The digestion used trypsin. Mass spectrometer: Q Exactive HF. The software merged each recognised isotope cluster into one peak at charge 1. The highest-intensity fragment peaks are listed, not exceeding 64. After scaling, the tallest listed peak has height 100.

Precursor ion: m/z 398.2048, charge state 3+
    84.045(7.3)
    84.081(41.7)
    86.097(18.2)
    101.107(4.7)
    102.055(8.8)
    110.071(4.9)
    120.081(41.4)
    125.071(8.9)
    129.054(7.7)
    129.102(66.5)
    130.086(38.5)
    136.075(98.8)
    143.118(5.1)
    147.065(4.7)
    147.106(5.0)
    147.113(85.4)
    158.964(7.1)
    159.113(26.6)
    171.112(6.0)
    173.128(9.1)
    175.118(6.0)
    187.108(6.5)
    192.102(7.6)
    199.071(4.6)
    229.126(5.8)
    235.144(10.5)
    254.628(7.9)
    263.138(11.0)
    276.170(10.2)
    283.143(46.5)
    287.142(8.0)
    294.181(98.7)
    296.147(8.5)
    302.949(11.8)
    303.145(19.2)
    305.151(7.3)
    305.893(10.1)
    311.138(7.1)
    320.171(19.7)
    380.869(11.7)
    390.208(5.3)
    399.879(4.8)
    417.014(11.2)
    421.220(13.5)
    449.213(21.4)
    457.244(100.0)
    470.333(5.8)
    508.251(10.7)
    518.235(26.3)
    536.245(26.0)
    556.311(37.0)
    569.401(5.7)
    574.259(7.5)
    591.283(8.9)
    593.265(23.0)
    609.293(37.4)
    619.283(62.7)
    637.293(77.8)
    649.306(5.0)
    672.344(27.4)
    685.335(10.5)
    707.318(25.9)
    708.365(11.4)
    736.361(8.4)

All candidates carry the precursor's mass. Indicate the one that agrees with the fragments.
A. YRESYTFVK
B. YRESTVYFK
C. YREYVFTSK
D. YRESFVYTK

Final answer: B, YRESTVYFK.

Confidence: 99%
Peak assignments:
- 84.045: immonium E-H2O
- 84.081: immonium K-NH3
- 101.107: immonium K
- 102.055: immonium E
- 120.081: immonium F
- 129.102: y_1-H2O
- 130.086: y_1-NH3
- 136.075: immonium Y
- 147.113: y_1
- 229.126: y_3 2+
- 235.144: int(VY-CO)
- 263.138: int(VY)
- 276.170: y_2-H2O
- 283.143: int(YF-CO)
- 294.181: y_2
- 303.145: b_2-NH3
- 311.138: int(YF)
- 320.171: b_2
- 421.220: a_3
- 449.213: b_3
- 457.244: y_3
- 508.251: a_4
- 518.235: b_4-H2O
- 536.245: b_4
- 556.311: y_4
- 609.293: a_5
- 619.283: b_5-H2O
- 637.293: b_5
- 708.365: a_6
- 736.361: b_6